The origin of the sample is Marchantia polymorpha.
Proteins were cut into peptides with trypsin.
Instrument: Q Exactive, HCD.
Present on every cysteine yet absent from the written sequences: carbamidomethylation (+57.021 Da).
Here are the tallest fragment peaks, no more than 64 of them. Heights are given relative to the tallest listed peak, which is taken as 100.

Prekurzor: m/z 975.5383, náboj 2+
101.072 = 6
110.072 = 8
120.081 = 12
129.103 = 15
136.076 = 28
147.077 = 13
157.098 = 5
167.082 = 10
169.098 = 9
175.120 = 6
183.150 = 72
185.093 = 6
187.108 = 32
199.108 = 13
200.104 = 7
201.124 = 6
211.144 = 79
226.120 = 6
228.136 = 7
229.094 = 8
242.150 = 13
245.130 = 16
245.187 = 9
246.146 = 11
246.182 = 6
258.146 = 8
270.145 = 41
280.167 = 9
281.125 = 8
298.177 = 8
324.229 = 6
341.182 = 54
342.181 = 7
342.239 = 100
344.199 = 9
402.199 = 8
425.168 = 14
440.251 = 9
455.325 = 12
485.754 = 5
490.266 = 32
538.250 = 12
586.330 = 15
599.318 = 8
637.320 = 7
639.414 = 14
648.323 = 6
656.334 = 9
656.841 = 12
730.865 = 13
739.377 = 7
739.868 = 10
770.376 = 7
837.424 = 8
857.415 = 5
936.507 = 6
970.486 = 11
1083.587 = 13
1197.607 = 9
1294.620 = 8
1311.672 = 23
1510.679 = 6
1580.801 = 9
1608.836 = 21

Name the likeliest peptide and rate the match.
{"IQNREESLLNNPSLPIL": "99%"}

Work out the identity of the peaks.
245.187 [y2] | 342.239 [y3] | 455.325 [y4] | 639.414 [y6] | 242.150 [b2] | 770.376 [b6] | 857.415 [b7] | 970.486 [b8] | 485.754 [b8++] | 1083.587 [b9] | 1197.607 [b10] | 599.318 [b10++] | 1311.672 [b11] | 656.334 [b11++] | 1608.836 [b14] | 324.229 [y3-H2O] | 1294.620 [b11-NH3] | 739.377 [b13-H2O++] | 739.868 [b13-NH3++] | 280.167 [internal PSL-H2O] | 298.177 [internal PSL] | 342.181 [internal LNN] | 101.072 [imm. Q] | 656.841 [b11++ isotope]

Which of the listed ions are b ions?
b2, b6, b7, b8, b9, b10, b11 and b14.

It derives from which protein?
Uncharacterized protein (AXG93_1617s1170, A0A176W8E3), residues 222 to 238; it is shared, with other genes numbering 1.

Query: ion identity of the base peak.
That peak, m/z 342.239, is y3: the last 3 residues (PIL), charge 1+.

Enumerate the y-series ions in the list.
y2, y3, y4 and y6.